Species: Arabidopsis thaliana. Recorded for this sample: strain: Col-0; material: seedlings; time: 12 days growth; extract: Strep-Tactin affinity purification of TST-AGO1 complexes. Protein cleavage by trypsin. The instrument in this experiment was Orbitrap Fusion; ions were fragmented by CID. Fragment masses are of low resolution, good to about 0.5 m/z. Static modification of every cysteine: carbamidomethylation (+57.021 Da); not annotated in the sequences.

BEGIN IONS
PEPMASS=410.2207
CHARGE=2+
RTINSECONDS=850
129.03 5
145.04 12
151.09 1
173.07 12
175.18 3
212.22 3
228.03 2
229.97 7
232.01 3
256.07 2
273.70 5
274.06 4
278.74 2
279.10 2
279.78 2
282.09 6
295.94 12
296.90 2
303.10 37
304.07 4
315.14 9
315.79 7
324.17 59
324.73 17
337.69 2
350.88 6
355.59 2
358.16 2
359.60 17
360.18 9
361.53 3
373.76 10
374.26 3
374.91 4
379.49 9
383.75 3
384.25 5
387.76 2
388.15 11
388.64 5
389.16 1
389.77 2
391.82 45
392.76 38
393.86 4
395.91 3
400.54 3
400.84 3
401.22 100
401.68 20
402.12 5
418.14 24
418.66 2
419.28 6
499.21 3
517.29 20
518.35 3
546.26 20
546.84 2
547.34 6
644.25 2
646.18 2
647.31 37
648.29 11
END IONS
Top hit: TATKDAGR 99%
Formula: C32H58N12O13
Bond coverage: 6 of 7
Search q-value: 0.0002
Order not fixed by the main ion series: A6-G7
Peak assignments: 145.04 is a2; 173.07 is b2; 175.18 is y1; 256.07 is b3-H2O; 274.06 is b3; 303.10 is y3; 324.17 is y6(2+); 359.60 is y7(2+); 384.25 is b4-H2O; 401.22 is parent-H2O(2+); 418.14 is y4; 499.21 is b5-H2O; 517.29 is b5; 518.35 is b5 iso1; 546.26 is y5; 647.31 is y6; 648.29 is y6 iso1